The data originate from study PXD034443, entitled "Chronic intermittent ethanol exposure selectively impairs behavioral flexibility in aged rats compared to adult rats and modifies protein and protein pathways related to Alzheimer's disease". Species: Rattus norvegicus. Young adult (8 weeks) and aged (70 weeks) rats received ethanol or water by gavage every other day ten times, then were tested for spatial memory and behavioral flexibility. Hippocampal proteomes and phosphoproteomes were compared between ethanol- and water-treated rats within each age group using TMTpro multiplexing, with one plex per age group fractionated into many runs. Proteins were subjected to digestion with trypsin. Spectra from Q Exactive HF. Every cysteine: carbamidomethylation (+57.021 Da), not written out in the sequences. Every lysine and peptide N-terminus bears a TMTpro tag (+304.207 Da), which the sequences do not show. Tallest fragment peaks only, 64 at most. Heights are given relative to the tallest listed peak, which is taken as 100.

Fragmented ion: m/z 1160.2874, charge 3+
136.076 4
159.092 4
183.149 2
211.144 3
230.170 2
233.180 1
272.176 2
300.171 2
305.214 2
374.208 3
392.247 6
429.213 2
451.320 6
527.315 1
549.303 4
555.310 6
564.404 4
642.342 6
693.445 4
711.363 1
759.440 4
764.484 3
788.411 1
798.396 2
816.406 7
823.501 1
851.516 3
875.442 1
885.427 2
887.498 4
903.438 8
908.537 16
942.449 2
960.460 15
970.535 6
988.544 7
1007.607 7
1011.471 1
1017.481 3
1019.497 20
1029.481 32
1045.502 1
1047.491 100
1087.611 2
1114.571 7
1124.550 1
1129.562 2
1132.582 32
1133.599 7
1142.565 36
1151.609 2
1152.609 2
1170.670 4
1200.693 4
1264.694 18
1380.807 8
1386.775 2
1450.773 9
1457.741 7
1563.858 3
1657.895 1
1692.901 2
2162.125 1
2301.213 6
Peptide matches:
1. PM[Oxidation]PLQTYIWLEYDQPLYVGSAELK | 90%
2. P[Oxidation]MPLQTYIWLEYDQPLYVGSAELK | 5%
The site of the modification is ambiguous.
Calculated mass: 3477.8391 Da; Matched intensity: 31%; Cleavages seen: 18 of 23; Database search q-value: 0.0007; Protein: Contactin-associated protein 1 (Cntnap1, P97846); Measured neutral mass: 3477.840 Da
Peak labels, assuming the first: {"immonium Y": 136.076, "immonium W": 159.092, "tag ion": 305.214, "int(PLY)": 374.208, "int(WLE)": 429.213, "y1": 451.320, "b2": 549.303, "y2": 564.404, "y3": 693.445, "b4": 759.440, "y4": 764.484, "b5-CH4SO": 823.501, "y5": 851.516, "b5": 887.498, "y6": 908.537, "b6-H2O": 970.535, "b6": 988.544, "y7": 1007.607, "b7-CH4SO": 1087.611, "b7-H2O": 1133.599, "b7": 1151.609, "b7 iso1": 1152.609, "y8": 1170.670, "b8-CH4SO": 1200.693, "b8": 1264.694, "y10": 1380.807, "b9-CH4SO": 1386.775, "b9": 1450.773, "b10": 1563.858, "b11": 1692.901}